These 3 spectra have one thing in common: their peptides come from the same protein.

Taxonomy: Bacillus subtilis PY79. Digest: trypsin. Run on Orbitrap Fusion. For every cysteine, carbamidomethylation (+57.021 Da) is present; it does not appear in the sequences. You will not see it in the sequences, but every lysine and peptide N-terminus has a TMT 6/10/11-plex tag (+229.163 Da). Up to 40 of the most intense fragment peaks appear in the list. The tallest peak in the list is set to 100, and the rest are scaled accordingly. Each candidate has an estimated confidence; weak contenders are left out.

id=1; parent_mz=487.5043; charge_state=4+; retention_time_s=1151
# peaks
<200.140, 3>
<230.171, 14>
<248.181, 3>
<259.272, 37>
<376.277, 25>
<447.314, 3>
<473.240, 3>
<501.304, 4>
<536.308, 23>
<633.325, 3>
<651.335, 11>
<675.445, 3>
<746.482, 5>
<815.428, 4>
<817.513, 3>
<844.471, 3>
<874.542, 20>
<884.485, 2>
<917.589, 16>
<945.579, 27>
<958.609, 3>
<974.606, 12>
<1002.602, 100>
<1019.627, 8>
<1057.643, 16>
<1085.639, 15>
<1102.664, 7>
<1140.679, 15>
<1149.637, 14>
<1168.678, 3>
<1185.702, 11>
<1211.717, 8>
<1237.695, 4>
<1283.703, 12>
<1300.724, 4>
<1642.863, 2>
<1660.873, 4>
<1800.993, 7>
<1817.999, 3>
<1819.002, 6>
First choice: EKTGAGM(ox)M(ox)DCK
Confidence in the match: 0.99
Identified fragments:
  230.171 cleaved tag
  376.277 y(1)
  536.308 y(2)
  633.325 y(3)-H2O
  651.335 y(3)
  817.513 b(3)
  874.542 b(4)
  917.589 a(5)
  945.579 b(5)
  974.606 a(6)
  1002.602 b(6)
  1085.639 b(7)-CH4SO
  1149.637 b(7)

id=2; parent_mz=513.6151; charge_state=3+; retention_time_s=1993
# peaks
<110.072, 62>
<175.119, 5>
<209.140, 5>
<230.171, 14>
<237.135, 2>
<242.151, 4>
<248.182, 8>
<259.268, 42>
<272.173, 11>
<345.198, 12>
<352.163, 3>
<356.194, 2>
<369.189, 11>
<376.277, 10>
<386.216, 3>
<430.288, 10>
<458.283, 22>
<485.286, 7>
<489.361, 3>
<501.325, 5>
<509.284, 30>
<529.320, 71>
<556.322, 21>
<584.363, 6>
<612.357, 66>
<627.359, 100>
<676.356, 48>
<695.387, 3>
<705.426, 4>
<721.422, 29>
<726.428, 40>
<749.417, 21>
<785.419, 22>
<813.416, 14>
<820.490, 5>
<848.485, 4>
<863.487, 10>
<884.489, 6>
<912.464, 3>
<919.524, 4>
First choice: DIAM(ox)HVAAVNPR
Confidence in the match: 0.99
Identified fragments:
  110.072 H immonium
  175.119 y(1)
  209.140 internal-HV-CO
  230.171 cleaved tag
  237.135 internal-HV
  242.151 internal-VAA
  272.173 y(2)
  345.198 b(1)
  356.194 internal-AAVN
  369.189 y(3)-NH3
  386.216 y(3)
  430.288 a(2)
  458.283 b(2)
  485.286 y(4)
  501.325 a(3)
  529.320 b(3)
  556.322 y(5)
  612.357 b(4)-CH4SO
  627.359 y(6)
  676.356 b(4)
  726.428 y(7)
  749.417 b(5)-CH4SO
  785.419 a(5)
  813.416 b(5)
  848.485 b(6)-CH4SO
  863.487 y(8)
  919.524 b(7)-CH4SO

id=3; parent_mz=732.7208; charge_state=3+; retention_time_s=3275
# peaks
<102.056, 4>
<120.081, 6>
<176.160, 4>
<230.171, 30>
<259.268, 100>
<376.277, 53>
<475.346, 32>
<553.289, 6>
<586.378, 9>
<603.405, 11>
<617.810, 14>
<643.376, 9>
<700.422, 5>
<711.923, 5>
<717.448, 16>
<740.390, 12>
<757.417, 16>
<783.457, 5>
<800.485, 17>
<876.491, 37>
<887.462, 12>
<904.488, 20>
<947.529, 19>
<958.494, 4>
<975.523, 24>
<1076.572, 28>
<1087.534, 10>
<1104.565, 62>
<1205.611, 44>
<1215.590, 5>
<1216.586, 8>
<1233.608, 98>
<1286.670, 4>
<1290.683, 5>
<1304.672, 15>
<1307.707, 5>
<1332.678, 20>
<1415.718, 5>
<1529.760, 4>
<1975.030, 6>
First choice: RQENFAEEVM(ox)NQVK
Confidence in the match: 0.99
Identified fragments:
  102.056 E immonium
  120.081 F immonium
  230.171 cleaved tag
  376.277 y(1)
  475.346 y(2)
  586.378 y(3)-NH3
  603.405 y(3)
  643.376 b(3)
  700.422 y(4)-NH3
  717.448 y(4)
  740.390 b(4)-NH3
  757.417 b(4)
  800.485 y(5)-CH4SO
  876.491 a(5)
  887.462 b(5)-NH3
  904.488 b(5)
  947.529 a(6)
  958.494 b(6)-NH3
  975.523 b(6)
  1076.572 a(7)
  1087.534 b(7)-NH3
  1104.565 b(7)
  1205.611 a(8)
  1215.590 b(8)-H2O
  1216.586 b(8)-NH3
  1233.608 b(8)
  1332.678 b(9)
  1415.718 b(10)-CH4SO
  1529.760 b(11)-CH4SO

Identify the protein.
Elongation factor Ts (tsf, P80700).

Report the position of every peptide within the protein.
EKTGAGMMDCK (13-23), DIAMHVAAVNPR (179-190), RQENFAEEVMNQVK (279-292).

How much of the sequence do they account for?
Sequence coverage: 37/293 residues, 13%.